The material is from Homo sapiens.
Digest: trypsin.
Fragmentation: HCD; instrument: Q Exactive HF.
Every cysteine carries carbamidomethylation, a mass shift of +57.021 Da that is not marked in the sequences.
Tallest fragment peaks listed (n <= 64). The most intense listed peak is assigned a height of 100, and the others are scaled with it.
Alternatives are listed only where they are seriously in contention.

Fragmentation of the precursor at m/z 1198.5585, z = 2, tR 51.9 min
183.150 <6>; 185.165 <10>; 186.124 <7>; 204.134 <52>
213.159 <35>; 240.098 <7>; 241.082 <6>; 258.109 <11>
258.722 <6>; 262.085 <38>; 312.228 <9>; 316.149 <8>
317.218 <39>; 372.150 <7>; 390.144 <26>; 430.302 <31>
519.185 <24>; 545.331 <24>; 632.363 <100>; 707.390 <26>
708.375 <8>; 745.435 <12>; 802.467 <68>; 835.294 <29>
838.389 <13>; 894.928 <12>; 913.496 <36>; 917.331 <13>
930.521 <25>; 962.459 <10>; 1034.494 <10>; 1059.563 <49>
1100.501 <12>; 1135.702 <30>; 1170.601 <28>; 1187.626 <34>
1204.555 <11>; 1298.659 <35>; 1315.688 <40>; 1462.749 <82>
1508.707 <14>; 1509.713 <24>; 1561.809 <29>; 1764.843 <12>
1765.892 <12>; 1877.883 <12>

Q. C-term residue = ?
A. K, that is, lysine.

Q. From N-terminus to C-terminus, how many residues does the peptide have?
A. Its length is 21 residues.

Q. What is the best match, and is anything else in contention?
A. TCQENSDVFQQEQGISDLLGK
Reliability: almost certain
Competing matches: nothing close

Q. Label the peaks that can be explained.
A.
204.134: y2
317.218: y3
430.302: y4
545.331: y5
632.363: y6
745.435: y7
802.467: y8
930.521: y9
1059.563: y10
1187.626: y11
1315.688: y12
1462.749: y13
1561.809: y14
262.085: b2
390.144: b3
519.185: b4
835.294: b7
186.124: y2-18
913.496: y9-17
1170.601: y11-17
1298.659: y12-17
917.331: b8-17
240.098: int(QE-18)
258.109: int(QE)
316.149: int(ISD)
372.150: int(QEN)

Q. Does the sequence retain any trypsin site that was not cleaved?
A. It has none.

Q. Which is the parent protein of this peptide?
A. MAX gene-associated protein (MGA, Q8IWI9), residues 2207 to 2227.